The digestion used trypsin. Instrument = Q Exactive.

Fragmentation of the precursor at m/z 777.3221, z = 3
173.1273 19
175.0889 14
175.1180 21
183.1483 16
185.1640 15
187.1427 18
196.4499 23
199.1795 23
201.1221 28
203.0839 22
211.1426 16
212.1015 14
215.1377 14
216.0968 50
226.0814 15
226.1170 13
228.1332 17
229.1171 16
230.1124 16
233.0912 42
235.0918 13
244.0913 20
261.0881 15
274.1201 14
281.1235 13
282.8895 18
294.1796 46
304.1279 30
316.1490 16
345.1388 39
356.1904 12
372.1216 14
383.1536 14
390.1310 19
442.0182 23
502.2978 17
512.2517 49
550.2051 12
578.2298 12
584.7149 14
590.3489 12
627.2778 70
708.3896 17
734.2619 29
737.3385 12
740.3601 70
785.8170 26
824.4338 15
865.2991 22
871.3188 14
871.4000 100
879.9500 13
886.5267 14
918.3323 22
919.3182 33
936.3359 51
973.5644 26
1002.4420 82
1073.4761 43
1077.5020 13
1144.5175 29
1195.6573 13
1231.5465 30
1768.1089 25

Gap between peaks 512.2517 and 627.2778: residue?
The spacing of 115.0261 matches aspartate (D), whose residue mass is 115.0269.

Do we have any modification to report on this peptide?
None to report.

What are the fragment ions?
294.18,y2
512.25,y4
627.28,y5
740.36,y6
871.40,y7
1002.44,y8
1073.48,y9
1144.52,y10
1231.55,y11
216.10,b2
345.14,b3
734.26,b6
865.30,b7
936.34,b8
918.33,b8-H2O
919.32,b8-NH3
175.09,internal-MA-CO
201.12,internal-ID-CO
203.08,internal-MA
212.10,internal-SAA-H2O
226.08,internal-NE-H2O
229.12,internal-ID
230.11,internal-SAA
244.09,internal-NE
261.09,internal-EM
274.12,internal-AAM
316.15,internal-IDS
372.12,internal-EME-H2O
390.13,internal-EME

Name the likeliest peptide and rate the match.
TNEMEEMAYSAAMMIDSMFK - 0.99

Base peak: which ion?
What appears at m/z 871.4000 is y7, namely the last 7 residues (MIDSMFK), charge 1+.